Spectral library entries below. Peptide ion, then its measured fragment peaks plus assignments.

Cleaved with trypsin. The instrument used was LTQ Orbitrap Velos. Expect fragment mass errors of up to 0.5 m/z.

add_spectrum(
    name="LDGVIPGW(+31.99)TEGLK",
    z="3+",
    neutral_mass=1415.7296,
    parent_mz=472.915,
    ms2=[(229.07, 12.7, "b_2"), (298.03, 9.4), (326.85, 15.6, "b_7++"), (367.17, 13.1, "b_4-H2O"), (373.39, 9.4), (374.32, 47.1, "y_6-H2O++"), (379.23, 15.7), (383.31, 12.3, "y_6++"), (385.25, 30.7, "b_4"), (410.29, 10.0), (412.94, 14.6), (419.08, 14.8), (428.27, 13.8, "y_4-H2O"), (446.17, 9.7, "y_4"), (451.30, 49.0), (452.32, 15.8), (453.32, 10.7), (454.23, 16.1), (455.30, 25.0), (456.31, 10.9), (458.56, 11.4), (459.52, 44.0), (460.46, 100.0, "y_8++"), (461.34, 26.1), (462.64, 13.0), (463.51, 21.6), (464.44, 15.1), (498.32, 52.0, "b_5"), (499.32, 14.8, "b_5 isotope"), (507.65, 10.6), (515.60, 10.5), (516.62, 15.9), (535.17, 14.1), (547.35, 18.8, "y_5"), (555.67, 9.4), (585.09, 9.4), (586.07, 11.8), (604.13, 9.4), (652.36, 19.0, "b_7 or y_12++"), (747.38, 29.8)]
)
P(correct): 90%